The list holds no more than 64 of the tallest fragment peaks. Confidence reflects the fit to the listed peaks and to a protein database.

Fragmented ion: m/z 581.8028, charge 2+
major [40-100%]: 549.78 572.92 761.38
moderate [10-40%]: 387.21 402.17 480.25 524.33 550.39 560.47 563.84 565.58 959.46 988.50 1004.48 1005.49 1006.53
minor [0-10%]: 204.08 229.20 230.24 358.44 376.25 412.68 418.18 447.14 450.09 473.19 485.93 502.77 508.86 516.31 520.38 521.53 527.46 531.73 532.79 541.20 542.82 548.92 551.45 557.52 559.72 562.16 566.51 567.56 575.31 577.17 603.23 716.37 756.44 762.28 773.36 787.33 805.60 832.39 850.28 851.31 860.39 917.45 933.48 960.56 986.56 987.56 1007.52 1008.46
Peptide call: (tmt)-GDGGSLGSGAR
Match probability: 0.99
Elemental formula: C43[13C]4H80N15[15N]O18; Calculated monoisotopic mass: 1161.5941 Da; Error: -2.6 ppm; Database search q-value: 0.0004; Protein match: Protein CDV3 homolog (Cdv3, Q5XIM5); Precursor neutral mass: 1161.591 Da; Termini: one end was not made by the enzyme
Assignments:
- y2-NH3, 229.20
- b2, 402.17
- y5, 447.14
- b4, 516.31
- y6, 560.47
- precursor-H2O++, 572.92
- a5, 575.31
- b5, 603.23
- b6, 716.37
- y9, 761.38
- y9 isotope, 762.28
- b7, 773.36
- a8, 832.39
- b8, 860.39
- b9, 917.45
- b10, 988.50

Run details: Sample species: Rattus norvegicus. Rats were fed a choline-deficient L-amino acid-defined (CDAA) diet with cholesterol to induce NASH or a choline-supplemented (CSAA) control diet, and liver and plasma were profiled by TMT proteomics at 12 weeks to find fibrosis-predictive plasma biomarkers. Healthy and diseased animals were distributed equally across TMT plexes, and the results were integrated with liver RNA-Seq and histology. Sample details: strain: Han Wistar (RjHan:WI); time: 12 weeks on diet; diet: CDAA and CSAA animals mixed in one TMT plex. The proteins were cleaved with trypsin. Run on Orbitrap Fusion Lumos, fragmented with CID. Fragments were measured at unit resolution, so match them within 0.5 m/z.